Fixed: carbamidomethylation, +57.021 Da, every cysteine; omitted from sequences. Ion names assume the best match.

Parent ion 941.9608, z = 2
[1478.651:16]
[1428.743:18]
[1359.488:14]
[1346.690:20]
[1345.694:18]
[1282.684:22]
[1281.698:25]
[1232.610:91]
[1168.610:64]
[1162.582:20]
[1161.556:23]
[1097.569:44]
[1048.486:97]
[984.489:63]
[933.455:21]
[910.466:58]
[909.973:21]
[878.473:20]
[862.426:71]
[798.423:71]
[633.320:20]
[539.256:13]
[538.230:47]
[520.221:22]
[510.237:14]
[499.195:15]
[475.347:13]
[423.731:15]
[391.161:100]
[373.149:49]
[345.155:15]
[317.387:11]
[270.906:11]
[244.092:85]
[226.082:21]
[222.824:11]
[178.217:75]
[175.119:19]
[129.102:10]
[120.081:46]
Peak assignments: b3 (391.161) | y8 (1048.486) | y10 (1232.610) | b2 (244.092) | y6 (862.426) | y6-CH4SO (798.423) | y10-CH4SO (1168.610) | y8-CH4SO (984.489) | b3-H2O (373.149) | b4 (538.230) | F immonium (120.081) | y9-CH4SO (1097.569) | y11-CH4SO (1281.698) | y11-CH4SO+i (1282.684) | b4-H2O (520.221) | b2-H2O (226.082) | parent-CH4SO²⁺ (909.973) | parent-NH3²⁺ (933.455) | y11+i (1346.690) | y1 (175.119) | y11 (1345.694) | a4 (510.237)
Top hit: ENFFIALGEPKWM[Oxidation]ER (near certain)
Modified residues: oxidation on M13
Neutral mass: 1881.907 Da
Termini: one end was not made by the enzyme
Residues whose order the peaks leave open: E1-N2, A6-L7, G8-E9, P10-E14

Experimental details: The sample: run type: standard; material: synthetic tryptic peptide pool. Which instrument and fragmentation? Orbitrap Fusion ETD and HCD. No biological sample was used; the peptides were synthesised.